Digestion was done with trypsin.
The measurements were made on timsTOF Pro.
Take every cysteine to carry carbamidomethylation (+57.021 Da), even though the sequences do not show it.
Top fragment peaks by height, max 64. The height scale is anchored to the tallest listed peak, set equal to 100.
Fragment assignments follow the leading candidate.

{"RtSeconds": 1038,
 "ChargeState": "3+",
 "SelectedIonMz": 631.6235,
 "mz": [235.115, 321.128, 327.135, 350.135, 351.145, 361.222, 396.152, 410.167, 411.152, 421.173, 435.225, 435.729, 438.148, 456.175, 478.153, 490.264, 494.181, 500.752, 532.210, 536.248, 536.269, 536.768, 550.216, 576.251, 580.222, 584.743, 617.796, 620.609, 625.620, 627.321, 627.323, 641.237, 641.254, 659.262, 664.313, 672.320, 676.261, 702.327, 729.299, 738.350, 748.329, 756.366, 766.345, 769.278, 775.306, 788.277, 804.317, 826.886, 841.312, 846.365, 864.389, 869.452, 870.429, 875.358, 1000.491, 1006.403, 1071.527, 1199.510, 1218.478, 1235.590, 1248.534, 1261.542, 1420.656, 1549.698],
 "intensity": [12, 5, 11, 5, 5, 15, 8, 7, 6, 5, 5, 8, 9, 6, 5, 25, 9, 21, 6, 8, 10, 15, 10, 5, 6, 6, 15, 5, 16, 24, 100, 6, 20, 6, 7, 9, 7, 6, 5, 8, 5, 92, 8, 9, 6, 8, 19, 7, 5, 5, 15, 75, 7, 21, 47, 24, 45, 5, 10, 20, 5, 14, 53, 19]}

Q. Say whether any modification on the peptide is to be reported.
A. No, nothing to report.

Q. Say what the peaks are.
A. {"b3-NH3": 327.135, "int(GEY)": 350.135, "y3": 361.222, "int(EHE)": 396.152, "int(GEYA)": 421.173, "y7++": 435.225, "b4-NH3": 456.175, "y4": 490.264, "y8++": 500.752, "y9++": 536.269, "y10++": 617.796, "precursor-H2O+++": 625.620, "y5": 627.321, "b6-H2O": 641.254, "b6": 659.262, "y12-NH3++": 702.327, "y6-H2O": 738.350, "y6": 756.366, "y13-H2O++": 766.345, "b7-H2O": 804.317, "y7": 869.452, "b8-H2O": 875.358, "y8": 1000.491, "b9-H2O": 1006.403, "y9": 1071.527, "b11-H2O": 1248.534, "y12": 1420.656, "y13": 1549.698}

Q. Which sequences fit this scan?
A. QNTEGEYAMLEHESVR 99%

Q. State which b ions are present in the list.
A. b6.